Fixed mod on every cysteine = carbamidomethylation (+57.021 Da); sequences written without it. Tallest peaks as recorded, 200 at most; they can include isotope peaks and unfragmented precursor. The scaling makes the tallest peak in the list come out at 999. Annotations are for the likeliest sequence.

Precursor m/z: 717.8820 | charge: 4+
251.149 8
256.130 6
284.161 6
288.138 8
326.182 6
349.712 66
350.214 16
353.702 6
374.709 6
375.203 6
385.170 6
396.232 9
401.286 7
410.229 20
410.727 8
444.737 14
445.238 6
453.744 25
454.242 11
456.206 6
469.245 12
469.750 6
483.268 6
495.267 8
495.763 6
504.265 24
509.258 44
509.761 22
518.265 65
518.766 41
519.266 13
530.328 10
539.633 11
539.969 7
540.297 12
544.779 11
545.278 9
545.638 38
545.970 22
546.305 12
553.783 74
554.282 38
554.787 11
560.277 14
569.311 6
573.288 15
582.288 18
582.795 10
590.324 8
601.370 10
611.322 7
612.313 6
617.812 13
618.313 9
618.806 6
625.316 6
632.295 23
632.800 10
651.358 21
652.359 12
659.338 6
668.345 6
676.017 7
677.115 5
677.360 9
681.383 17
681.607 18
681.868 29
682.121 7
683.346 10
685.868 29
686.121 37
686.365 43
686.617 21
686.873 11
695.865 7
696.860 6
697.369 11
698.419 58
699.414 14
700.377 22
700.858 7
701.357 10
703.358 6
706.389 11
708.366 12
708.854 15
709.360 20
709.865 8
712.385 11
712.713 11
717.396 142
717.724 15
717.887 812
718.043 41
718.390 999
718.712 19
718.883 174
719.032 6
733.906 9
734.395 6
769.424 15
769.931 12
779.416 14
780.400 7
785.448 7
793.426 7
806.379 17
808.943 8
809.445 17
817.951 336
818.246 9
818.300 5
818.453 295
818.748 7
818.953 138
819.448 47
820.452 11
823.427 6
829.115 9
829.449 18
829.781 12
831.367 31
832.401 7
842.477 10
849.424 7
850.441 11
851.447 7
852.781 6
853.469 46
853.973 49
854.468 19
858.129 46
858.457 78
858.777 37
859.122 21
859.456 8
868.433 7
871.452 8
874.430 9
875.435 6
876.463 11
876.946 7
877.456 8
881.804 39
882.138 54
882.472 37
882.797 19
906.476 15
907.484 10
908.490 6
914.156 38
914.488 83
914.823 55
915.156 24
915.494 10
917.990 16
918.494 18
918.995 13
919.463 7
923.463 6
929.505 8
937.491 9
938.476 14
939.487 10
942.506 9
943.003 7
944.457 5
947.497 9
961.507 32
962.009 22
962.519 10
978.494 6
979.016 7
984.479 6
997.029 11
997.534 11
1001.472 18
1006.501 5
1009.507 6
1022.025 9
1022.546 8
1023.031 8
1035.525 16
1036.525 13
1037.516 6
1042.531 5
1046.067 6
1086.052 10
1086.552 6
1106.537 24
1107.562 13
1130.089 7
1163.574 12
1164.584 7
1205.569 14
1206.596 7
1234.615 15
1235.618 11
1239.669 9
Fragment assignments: 401.286 y3+; 530.328 y4+; 601.370 y5+; 698.419 y6+; 349.712 y6++; 785.448 y7+; 842.477 y8+; 929.505 y9+; 1239.669 y13+; 733.906 y15++; 769.424 y16++; 817.951 y17++; 545.638 y17+++; 853.469 y18++; 569.311 y18+++; 917.990 y19++; 961.507 y20++; 997.029 y21++; 697.369 y22+++; 829.115 y26+++; 858.129 y27+++; 881.804 y28+++; 914.156 y29+++; 685.868 y29++++; 611.322 b7+; 708.366 b8+; 779.416 b9+; 876.463 b10+; 947.497 b11+; 1163.574 b13+; 582.288 b13++; 1234.615 b14+; 617.812 b14++; 1042.531 b24++; 1086.052 b25++; 780.400 b27+++; 681.383 y6-NH3+; 808.943 y17-H2O++; 809.445 y17-NH3++; 509.258 b12-NH3++; 573.288 b13-H2O++; 256.130 PAS internal; 385.170 PASE internal; 396.232 ARPA internal; 456.206 PASEA internal; 483.268 PASAR internal; 350.214 y6++ iso1; 509.761 b12-NH3++ iso1; 545.970 y17+++ iso1; 546.305 y17+++ iso2; 618.313 b14++ iso1; 686.121 y29++++ iso1; 769.931 y16++ iso1; 818.453 y17++ iso1; 818.953 y17++ iso2; 819.448 y17++ iso3; 829.449 y26+++ iso1; 829.781 y26+++ iso2; 853.973 y18++ iso1; 854.468 y18++ iso2; 858.457 y27+++ iso1; 882.138 y28+++ iso1; 882.472 y28+++ iso2; 914.488 y29+++ iso1; 914.823 y29+++ iso2; 915.156 y29+++ iso3; 918.494 y19++ iso1; 918.995 y19++ iso2; 962.009 y20++ iso1; 962.519 y20++ iso2; 997.534 y21++ iso1; 1086.552 b25++ iso1; 1164.584 b13+ iso1; 1235.618 b14+ iso1
Proposed peptide: GAPASARPAPASEAPAARPAAASGSPAELLR (prob. 0.99)
Calculated monoisotopic mass: 2867.5002 Da; Mass error: -0.5 ppm; Bond coverage: 22 of 30; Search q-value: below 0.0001; Taxon: Myxococcus xanthus

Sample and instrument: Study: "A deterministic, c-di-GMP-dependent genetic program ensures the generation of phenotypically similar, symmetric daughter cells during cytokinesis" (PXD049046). The sample was prepared from Myxococcus xanthus. Conditions of this sample: material: cells; treatment: biotin 100 µM and cephalexin 35 µg/ml; time: 4 h; medium: 1% CTT liquid medium; extract: streptavidin enrichment of biotinylated proteins, on-bead tryptic digest. Digestion: trypsin. Data were collected with HCD fragmentation on Orbitrap Exploris 480.